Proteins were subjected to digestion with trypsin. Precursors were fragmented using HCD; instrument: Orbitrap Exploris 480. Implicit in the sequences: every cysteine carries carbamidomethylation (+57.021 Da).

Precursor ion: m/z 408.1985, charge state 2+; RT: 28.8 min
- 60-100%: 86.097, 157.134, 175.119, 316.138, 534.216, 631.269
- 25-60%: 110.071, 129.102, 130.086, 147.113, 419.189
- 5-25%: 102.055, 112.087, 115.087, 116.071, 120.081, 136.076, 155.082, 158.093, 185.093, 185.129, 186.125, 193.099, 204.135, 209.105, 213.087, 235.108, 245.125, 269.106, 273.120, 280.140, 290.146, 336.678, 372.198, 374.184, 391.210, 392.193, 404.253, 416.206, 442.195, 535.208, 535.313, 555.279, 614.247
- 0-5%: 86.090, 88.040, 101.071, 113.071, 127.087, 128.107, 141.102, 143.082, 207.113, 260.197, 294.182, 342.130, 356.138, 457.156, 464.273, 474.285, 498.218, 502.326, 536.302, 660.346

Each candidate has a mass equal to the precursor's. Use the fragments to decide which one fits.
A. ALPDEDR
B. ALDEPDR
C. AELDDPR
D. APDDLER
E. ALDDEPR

Pick A, ALPDEDR. Counting the matched b and y ions gives 7 for A, 5 for B, 1 for C, 1 for D and 4 for E.

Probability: 0.99
Fragment assignments: 86.097 = Imm-L/I, 88.040 = Imm-D, 102.055 = Imm-E, 112.087 = Imm-R-NH3, 157.134 = a2+, 158.093 = y1-NH3+, 175.119 = y1+, 185.093 = internal PD-CO, 185.129 = b2+, 213.087 = internal PD, 273.120 = y2-NH3+, 290.146 = y2+, 316.138 = y5++, 342.130 = internal PDE, 419.189 = y3+, 457.156 = internal PDED, 534.216 = y4+, 614.247 = y5-NH3+, 631.269 = y5+